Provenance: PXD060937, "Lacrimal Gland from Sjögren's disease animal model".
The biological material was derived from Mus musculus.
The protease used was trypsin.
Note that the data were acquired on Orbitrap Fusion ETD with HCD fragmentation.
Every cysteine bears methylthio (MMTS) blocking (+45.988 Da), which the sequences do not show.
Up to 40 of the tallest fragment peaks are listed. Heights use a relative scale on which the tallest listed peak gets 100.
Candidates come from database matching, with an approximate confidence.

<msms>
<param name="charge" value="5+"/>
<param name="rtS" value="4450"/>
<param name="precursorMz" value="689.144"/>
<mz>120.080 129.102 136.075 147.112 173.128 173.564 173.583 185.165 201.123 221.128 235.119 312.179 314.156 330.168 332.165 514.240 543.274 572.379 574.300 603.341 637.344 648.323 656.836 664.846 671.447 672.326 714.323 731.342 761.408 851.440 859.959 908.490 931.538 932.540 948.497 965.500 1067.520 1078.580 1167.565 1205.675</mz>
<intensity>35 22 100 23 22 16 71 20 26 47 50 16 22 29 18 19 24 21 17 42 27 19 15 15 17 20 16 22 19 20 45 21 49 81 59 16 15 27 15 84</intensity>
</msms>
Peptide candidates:
1) HPPEN(+0.98)GKPNILNCYVTQFHPPHIEIQMLK (confidence 65%)
2) HPPENGKPN(+0.98)ILNCYVTQFHPPHIEIQMLK (confidence 15%)
3) other (confidence 20%)
Ion assignments, assuming the first: imm. F = 120.08, y1-H2O = 129.10, imm. Y = 136.08, y1 = 147.11, internal-VT-CO = 173.13, internal-VT = 201.12, b2 = 235.12, b3-H2O = 314.16, internal-TQFH = 514.24, b10++ = 543.27, internal-PPHIE = 574.30, y10++ = 603.34, b12-NH3++ = 648.32, b12++ = 656.84, b13++ = 731.34, y14-NH3++ = 851.44, y14++ = 859.96, b10-H2O = 1067.52, b20++ = 1167.57, y10 = 1205.68